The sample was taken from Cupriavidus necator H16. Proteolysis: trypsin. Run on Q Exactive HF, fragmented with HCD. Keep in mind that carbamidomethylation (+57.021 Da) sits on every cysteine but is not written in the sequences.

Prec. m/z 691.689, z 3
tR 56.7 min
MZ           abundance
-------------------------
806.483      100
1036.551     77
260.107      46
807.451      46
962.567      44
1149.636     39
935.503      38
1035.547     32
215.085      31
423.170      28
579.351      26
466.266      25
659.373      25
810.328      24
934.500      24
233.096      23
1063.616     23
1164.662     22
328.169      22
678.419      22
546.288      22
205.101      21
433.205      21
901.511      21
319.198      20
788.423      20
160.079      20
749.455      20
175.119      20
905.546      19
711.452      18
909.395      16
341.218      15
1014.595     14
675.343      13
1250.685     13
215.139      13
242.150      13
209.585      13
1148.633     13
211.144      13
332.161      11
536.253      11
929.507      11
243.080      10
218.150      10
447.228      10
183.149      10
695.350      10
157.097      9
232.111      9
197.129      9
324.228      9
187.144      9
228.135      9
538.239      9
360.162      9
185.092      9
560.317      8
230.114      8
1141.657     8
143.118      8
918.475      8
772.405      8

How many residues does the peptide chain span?
20 residues in total.

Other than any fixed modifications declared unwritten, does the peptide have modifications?
No, none.

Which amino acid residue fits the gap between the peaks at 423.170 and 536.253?
The spacing of 113.083 matches leucine or isoleucine (L/I), whose residue mass is 113.084.

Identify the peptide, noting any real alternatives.
VCYIGCGVTTGVGAVLFTAK
Posterior probability: 0.99
Could also be: n/a

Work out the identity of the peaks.
y8	806.483
b2	260.107
y10	962.567
b3	423.170
y5	579.351
y4	466.266
b7	810.328
y11	1063.616
y12	1164.662
y6	678.419
y3	319.198
y7	749.455
y9	905.546
b8	909.395
internal GAVL	341.218
b4	536.253
y2	218.150
a2	232.111
internal VGA	228.135
Apparently also in the isolation window: MTLTQFLIEER, 2+, precursor 690.86. Ions: y1 175.119, b2 233.096, y3 433.205, b4 447.228, y4 546.288, y5 659.373, y7 934.500, y8 1035.547, y9 1148.633